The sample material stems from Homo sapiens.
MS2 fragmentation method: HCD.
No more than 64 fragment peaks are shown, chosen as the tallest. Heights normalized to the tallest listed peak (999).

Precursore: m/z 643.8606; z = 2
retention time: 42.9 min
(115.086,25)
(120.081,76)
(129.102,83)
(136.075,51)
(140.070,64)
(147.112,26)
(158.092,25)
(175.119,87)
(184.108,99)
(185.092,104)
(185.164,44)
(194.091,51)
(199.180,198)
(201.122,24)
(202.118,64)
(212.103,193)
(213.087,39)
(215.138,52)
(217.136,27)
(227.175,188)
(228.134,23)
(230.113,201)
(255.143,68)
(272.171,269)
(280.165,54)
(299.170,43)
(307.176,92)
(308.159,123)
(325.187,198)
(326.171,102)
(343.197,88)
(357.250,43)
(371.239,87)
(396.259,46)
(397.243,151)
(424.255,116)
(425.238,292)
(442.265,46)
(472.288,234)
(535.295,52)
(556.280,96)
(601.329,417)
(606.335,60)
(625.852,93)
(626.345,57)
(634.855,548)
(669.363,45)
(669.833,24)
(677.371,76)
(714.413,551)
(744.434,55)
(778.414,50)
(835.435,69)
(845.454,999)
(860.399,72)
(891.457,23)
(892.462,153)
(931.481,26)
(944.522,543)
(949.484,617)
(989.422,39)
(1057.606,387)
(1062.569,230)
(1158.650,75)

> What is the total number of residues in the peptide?
11 residues.

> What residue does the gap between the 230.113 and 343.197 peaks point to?
Gap: 113.084 | Match: leucine or isoleucine (L/I) | Residue mass: 113.084

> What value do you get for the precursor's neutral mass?
In daltons, 1285.707, from (m/z − 1.00728) × 2.

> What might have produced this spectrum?
1) QTLVMLETVPR: 99%

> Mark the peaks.
175.119	y1
272.171	y2
371.239	y3
472.288	y4
601.329	y5
714.413	y6
845.454	y7
944.522	y8
1057.606	y9
1158.650	y10
230.113	b2
343.197	b3
442.265	b4
158.092	y1-NH3
255.143	y2-NH3
212.103	b2-H2O
213.087	b2-NH3
325.187	b3-H2O
326.171	b3-NH3
424.255	b4-H2O
425.238	b4-NH3
556.280	b5-NH3
669.363	b6-NH3
202.118	a2
634.855	parent-H2O++
201.122	internal TV
215.138	internal TL

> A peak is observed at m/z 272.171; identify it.
The peak at m/z 272.171 is the ion y2, which here means the last 2 residues (PR), charge 1+.